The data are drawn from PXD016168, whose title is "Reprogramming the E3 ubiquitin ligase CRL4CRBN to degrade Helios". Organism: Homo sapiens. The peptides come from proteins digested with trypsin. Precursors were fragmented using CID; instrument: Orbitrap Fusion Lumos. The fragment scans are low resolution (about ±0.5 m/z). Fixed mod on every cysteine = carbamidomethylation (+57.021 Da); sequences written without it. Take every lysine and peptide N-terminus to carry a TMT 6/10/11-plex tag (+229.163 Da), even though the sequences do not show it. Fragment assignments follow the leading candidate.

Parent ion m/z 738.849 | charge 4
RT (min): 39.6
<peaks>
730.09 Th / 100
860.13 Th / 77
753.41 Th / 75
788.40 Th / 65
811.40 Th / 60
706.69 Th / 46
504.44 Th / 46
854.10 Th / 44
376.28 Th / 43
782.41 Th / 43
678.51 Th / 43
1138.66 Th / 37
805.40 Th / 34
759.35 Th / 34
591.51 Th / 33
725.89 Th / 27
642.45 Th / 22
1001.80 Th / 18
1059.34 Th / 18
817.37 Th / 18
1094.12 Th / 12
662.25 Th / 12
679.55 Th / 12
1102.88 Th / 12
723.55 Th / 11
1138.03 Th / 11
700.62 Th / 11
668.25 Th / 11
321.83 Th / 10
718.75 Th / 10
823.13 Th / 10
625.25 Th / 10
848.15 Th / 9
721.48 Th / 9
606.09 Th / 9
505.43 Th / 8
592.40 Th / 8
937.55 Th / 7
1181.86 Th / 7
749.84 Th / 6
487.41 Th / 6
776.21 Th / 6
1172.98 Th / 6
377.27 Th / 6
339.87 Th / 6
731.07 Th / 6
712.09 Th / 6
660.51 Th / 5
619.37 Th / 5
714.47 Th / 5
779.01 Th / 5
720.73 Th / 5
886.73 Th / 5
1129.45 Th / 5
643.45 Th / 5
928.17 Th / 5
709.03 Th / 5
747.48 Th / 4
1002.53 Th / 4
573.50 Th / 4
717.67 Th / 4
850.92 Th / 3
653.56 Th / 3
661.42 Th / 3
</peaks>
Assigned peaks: 376.28: y1 +K | 504.44: y2 +Q | 591.51: y3 +S | 678.51: y4 +S | 339.87: y4 2+ | 606.09: b8 2+ | 712.09: b10 2+ +PD | 886.73: b13 2+ +SM[+15.9949]D | 625.25: b14 3+ +T | 1001.80: b15 2+ +E | 668.25: b15 3+ | 1059.34: b16 2+ +D | 706.69: b16 3+ | 1102.88: b17 2+ +S | 1138.03: b18 2+ +A | 759.35: b18 3+ | 788.40: b19 3+ +S | 817.37: b20 3+ +S | 860.13: b21 3+ +Q | 487.41: y2-NH3 | 573.50: y3-H2O | 660.51: y4-H2O | 928.17: b14-H2O 2+ | 700.62: a4 or b16-H2O 3+ | 377.27: y1 isotope | 505.43: y2 isotope | 592.40: y3 isotope | 679.55: y4 isotope
First choice: PHTYFTPHPDSM[+15.9949]DTEDSASSQK
Estimated confidence: 0.98
Elemental formula: C121[13C]8H192N30[15N]2O45S
Monoisotopic mass: 2951.3649 Da
Intensity explained: 48%
Bond coverage: 11 of 21
From protein: Centrosomal protein of 72 kDa (CEP72, Q9P209)
Location: 293-314
Order not fixed by the main ion series: P1-H8, P9-D10, S11-D13